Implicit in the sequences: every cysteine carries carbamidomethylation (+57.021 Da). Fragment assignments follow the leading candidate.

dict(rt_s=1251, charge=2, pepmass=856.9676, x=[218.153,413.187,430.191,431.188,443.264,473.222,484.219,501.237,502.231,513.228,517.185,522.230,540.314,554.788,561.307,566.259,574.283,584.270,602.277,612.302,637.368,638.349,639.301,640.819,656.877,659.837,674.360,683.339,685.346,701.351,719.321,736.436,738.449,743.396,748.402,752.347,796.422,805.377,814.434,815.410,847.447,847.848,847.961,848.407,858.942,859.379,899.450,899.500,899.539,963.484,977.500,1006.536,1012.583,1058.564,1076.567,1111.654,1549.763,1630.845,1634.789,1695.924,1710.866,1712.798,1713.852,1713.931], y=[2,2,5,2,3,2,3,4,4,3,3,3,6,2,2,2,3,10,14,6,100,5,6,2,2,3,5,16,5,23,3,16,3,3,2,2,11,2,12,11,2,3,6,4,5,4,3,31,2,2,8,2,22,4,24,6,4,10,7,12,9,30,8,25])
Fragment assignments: no assignments
Peptide matches: no confident match

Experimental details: Digestion was done with trypsin. The data come from timsTOF Pro.